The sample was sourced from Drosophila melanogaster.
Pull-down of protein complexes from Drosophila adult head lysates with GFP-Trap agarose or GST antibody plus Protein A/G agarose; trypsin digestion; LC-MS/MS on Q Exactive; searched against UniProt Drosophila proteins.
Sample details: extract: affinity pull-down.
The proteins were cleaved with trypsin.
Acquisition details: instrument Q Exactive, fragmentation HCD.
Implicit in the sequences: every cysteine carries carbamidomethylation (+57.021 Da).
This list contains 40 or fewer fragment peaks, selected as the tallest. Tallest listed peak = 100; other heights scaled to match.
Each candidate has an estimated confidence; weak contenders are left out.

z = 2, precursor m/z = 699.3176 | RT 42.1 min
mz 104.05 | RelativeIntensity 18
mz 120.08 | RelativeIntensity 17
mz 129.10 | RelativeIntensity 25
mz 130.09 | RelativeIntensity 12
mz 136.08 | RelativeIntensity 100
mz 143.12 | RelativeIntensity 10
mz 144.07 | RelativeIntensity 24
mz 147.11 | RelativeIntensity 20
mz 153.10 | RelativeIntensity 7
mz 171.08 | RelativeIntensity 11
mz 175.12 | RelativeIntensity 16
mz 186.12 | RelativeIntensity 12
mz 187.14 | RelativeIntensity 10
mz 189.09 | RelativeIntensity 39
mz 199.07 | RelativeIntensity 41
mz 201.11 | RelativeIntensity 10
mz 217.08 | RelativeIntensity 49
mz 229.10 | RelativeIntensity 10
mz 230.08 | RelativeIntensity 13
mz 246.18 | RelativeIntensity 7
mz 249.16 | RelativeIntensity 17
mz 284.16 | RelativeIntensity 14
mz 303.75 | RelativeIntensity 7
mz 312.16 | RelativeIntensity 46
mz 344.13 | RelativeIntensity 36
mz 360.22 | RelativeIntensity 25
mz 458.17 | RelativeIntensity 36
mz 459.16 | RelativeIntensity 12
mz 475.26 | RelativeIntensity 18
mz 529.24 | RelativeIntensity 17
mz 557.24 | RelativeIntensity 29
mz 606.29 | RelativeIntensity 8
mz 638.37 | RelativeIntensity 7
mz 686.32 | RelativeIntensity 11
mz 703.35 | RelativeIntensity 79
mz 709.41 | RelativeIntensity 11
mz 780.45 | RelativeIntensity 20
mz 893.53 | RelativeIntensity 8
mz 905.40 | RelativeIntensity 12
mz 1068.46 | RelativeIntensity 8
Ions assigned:
| m/z | ion |
|---|---|
| 147.11 | y1 +K |
| 246.18 | y2 +V |
| 360.22 | y3 +N |
| 475.26 | y4 +D |
| 606.29 | y5 +M |
| 703.35 | y6 +P |
| 905.40 | y8 +SD |
| 1068.46 | y9 +Y |
| 217.08 | b2 +DT |
| 129.10 | y1-H2O |
| 130.09 | y1-NH3 |
| 686.32 | y6-NH3 |
| 199.07 | b2-H2O |
| 312.16 | b3-H2O |
| 189.09 | a2 |
| 201.11 | internal PM-CO |
| 229.10 | internal PM |
| 230.08 | internal DN |
| 344.13 | internal DPM |
| 458.17 | internal PMDN |
| 557.24 | internal PMDNV |
| 104.05 | Imm-M |
| 136.08 | Imm-Y |
Candidate sequences:
1) DTIYSDPMDNVK - near certain, 99%
PTMs: none
Chemical formula: C59H92N14O23S
Theoretical neutral mass: 1396.6180 Da
Share of listed intensity explained: 75%
Cleavages seen: 9 of 11
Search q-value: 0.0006
Observed mass: 1396.621 Da
Stretches of unproven order: D1-T2, S5-D6